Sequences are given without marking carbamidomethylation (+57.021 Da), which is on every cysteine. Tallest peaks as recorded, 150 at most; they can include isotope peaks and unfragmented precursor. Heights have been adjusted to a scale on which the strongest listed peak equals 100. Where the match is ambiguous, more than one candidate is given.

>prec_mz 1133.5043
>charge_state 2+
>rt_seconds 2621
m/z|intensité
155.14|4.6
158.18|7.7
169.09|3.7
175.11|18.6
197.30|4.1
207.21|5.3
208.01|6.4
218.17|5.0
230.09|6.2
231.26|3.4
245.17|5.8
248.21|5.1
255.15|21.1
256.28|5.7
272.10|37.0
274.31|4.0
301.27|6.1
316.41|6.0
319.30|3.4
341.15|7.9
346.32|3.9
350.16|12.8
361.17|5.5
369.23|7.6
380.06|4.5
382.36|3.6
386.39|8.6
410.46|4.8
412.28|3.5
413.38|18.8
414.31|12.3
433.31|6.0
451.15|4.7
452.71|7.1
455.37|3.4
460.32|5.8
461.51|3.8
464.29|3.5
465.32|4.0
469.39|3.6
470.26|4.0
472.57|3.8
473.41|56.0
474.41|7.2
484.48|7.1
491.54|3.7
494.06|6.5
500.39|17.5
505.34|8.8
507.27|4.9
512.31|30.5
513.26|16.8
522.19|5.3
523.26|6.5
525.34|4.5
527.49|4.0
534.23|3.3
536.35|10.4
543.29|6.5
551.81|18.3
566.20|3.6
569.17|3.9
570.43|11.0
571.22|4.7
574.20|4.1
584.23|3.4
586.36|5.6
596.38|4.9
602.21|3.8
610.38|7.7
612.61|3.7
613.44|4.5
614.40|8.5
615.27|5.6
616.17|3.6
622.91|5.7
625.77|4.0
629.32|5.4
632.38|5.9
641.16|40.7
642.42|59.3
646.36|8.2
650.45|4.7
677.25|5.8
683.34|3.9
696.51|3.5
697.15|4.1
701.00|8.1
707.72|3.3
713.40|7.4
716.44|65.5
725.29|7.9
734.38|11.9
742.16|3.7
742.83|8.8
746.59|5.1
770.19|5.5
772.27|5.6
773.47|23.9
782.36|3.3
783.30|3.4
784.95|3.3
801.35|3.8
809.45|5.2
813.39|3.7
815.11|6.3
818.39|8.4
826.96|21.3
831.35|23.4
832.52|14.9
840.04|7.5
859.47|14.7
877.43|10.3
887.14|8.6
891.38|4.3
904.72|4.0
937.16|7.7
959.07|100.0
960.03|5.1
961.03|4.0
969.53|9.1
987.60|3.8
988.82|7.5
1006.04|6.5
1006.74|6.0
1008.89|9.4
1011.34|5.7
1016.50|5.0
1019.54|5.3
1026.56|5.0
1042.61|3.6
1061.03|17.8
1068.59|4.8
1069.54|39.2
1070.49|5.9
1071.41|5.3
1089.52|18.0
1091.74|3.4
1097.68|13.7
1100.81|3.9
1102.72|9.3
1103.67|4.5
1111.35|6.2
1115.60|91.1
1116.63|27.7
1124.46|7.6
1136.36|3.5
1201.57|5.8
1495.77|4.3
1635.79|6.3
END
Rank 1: AYDYTPAPGIDRDDSENNPR
ID confidence: 99%
Monoisotopic mass: 2264.9934 Da | Precursor error: +0.3 ppm | Matched intensity: 28% | Bonds covered: 11 of 19 | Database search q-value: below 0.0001 | Observed mass: 2264.994 Da
Annotation:
175.11 → y1
207.21 → a2
255.15 → y2-NH3
272.10 → y2
350.16 → b3
369.23 → y3-NH3
386.39 → y3
500.39 → y4
513.26 → b4
586.36 → a5
614.40 → b5
629.32 → y5
683.34 → a6
716.44 → y6
742.83 → y13++
782.36 → b7
813.39 → y7-H2O
826.96 → y15++
831.35 → y7
832.52 → y7 isotope
877.43 → y16++
959.07 → y17++
1635.79 → y15-NH3

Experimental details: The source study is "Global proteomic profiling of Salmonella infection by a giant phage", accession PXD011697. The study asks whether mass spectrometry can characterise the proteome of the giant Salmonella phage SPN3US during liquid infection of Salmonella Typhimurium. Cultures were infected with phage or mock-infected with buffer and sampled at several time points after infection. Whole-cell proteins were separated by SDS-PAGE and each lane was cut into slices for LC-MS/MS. Sample details: organism: Salmonella enterica serovar Typhimurium; material: cells; medium: M9CA medium with glucose. The sample was digested using trypsin. Instrument of acquisition: Orbitrap Fusion Lumos. Fragment tolerance: 0.5 m/z.